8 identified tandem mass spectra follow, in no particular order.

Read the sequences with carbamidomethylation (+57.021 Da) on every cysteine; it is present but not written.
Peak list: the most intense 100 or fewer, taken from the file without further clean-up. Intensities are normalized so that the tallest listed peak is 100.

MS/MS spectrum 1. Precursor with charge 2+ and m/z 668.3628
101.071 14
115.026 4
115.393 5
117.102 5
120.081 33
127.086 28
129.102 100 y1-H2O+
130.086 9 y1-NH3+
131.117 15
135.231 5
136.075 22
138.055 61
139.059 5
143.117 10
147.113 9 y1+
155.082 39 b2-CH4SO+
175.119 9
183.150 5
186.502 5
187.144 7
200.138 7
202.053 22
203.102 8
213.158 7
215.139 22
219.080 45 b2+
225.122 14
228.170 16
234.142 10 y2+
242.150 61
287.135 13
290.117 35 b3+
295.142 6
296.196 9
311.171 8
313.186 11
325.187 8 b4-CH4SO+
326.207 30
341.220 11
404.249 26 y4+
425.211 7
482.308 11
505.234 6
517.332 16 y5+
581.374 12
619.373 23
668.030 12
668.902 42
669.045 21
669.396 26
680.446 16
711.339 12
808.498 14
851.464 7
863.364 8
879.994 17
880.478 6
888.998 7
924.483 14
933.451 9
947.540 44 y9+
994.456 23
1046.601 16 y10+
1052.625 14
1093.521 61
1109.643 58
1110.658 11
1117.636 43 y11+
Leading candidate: AM(ox)AVDTTILGLSK (prob. 0.99)

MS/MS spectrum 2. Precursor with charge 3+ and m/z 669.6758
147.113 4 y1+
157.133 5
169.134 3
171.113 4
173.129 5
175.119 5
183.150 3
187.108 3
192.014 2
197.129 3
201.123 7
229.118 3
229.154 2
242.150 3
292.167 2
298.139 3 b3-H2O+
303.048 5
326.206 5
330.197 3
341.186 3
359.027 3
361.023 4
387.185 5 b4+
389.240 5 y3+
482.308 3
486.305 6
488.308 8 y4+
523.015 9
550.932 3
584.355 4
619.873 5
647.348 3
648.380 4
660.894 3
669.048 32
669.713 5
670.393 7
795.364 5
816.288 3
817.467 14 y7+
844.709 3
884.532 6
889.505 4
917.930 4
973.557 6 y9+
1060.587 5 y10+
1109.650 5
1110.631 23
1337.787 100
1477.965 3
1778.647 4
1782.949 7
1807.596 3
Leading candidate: ESVAESGISSSGVETVVLEK (prob. 0.90)

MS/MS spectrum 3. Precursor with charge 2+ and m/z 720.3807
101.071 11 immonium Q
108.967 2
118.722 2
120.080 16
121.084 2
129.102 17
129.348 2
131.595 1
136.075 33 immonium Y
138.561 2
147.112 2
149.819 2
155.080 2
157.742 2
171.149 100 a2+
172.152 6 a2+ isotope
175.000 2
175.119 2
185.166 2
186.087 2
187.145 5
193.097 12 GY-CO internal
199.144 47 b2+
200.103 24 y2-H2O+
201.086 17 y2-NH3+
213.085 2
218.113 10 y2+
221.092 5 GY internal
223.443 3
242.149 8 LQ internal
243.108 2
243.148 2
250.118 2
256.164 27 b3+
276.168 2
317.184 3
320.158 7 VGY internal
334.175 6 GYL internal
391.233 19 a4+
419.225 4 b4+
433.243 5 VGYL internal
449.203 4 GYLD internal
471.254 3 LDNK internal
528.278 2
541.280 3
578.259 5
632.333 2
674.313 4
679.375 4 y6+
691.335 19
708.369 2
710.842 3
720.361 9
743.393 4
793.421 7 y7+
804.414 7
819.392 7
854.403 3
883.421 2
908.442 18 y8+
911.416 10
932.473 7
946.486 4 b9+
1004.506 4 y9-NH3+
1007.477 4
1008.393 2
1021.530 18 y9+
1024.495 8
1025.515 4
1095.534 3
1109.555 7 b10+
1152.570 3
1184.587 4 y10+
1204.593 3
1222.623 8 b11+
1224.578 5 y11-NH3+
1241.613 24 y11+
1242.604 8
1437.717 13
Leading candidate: VVGYLDNKGYLQA (prob. 0.99)

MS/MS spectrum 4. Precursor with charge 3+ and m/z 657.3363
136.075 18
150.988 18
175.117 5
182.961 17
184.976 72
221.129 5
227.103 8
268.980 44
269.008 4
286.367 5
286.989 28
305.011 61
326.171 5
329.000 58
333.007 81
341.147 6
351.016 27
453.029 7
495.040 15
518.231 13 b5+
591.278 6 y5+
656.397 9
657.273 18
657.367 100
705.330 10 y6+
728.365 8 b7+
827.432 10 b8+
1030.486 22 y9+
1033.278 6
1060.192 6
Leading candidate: M(ox)VDGVPLVIPEVNPEAM(ox)K (prob. 0.90)

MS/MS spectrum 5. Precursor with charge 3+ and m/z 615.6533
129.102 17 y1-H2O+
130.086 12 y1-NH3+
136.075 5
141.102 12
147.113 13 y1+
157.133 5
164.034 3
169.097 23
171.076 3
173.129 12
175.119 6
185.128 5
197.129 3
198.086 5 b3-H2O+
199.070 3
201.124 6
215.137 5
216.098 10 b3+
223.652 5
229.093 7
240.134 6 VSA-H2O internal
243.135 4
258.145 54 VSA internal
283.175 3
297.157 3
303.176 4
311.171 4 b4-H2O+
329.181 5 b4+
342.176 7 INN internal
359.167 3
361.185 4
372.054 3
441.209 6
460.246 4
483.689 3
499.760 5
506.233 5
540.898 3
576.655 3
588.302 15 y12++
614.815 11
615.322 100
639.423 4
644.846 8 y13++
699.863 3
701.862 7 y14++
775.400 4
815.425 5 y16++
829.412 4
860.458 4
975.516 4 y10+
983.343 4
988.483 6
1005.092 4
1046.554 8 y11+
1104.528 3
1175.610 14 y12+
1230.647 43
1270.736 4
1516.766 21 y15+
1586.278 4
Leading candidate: GASINNLEAGSDGRVSAVK (prob. 0.90)

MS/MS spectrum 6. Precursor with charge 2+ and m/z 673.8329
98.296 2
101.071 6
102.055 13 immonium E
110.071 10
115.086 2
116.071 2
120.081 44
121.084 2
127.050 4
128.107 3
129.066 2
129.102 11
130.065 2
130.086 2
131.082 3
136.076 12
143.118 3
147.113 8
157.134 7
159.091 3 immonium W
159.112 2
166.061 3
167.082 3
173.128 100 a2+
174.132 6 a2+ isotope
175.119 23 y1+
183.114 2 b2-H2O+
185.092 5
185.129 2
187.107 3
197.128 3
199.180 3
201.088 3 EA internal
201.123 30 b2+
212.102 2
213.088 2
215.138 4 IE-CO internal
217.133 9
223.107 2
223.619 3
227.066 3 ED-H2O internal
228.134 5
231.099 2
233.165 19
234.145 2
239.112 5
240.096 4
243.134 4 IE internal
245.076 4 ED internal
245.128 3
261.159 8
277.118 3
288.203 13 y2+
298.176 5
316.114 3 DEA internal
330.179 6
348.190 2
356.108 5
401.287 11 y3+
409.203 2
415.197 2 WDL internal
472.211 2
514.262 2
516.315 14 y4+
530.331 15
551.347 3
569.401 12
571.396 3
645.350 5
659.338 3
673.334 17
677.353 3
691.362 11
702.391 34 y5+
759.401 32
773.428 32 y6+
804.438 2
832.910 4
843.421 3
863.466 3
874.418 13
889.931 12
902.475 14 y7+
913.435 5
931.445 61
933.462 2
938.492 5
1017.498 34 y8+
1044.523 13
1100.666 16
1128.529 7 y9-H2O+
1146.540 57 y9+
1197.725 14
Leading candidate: SIEDEAWDLLR (prob. 0.99)

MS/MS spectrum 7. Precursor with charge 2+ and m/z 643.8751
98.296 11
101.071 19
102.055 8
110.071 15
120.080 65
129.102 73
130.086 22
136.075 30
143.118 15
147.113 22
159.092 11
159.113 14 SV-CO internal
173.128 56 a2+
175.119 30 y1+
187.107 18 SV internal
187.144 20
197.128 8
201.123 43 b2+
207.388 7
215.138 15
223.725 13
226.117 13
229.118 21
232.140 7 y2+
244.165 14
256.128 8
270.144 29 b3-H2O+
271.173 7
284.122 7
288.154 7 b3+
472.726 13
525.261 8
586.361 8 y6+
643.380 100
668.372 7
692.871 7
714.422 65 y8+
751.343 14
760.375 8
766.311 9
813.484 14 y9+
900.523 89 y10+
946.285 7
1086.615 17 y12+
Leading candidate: SISVSVAGGALLGR (prob. 0.99)

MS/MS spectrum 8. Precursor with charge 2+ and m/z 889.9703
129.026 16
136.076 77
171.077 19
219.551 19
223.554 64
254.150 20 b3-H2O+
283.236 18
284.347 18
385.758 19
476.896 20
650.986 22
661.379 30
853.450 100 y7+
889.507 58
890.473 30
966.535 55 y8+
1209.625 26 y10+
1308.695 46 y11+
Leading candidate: LGTAQVQDLPFFDTVK (prob. 0.90)

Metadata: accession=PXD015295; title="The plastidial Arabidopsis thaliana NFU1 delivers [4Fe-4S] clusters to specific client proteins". Derived from Arabidopsis thaliana. Protein digestion was performed with trypsin. Spectra were acquired on Q Exactive. The peak lists were processed by MaxQuant, which moves fragments of known charge to their 1+ m/z.